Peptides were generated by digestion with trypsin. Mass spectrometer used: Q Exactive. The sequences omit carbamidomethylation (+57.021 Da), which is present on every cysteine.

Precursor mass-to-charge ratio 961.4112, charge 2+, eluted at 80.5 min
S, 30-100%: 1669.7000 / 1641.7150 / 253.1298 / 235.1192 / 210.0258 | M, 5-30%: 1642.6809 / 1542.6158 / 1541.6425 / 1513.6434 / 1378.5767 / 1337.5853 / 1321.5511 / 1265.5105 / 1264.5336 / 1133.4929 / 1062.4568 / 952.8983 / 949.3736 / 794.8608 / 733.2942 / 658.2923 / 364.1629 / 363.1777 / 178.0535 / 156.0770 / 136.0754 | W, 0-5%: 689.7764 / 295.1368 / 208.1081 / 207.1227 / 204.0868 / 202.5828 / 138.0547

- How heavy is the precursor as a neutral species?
  1920.808 Da, from (m/z − 1.00728) × 2.

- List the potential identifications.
  SMDGARDSEIAMGGYQPH
Probability: 99%

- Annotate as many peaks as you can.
  immonium Y: 136.08
y1: 156.08
y2-H2O: 235.12
y2: 253.13
y3-H2O: 363.18
y3-NH3: 364.16
y6: 658.29
b7: 733.29
y15^2: 794.86
b9: 949.37
precursor-NH3^2: 952.90
b10: 1062.46
b11: 1133.49
b12: 1264.53
b13: 1321.55
b14: 1378.58
a15: 1513.64
b15: 1541.64
b16: 1669.70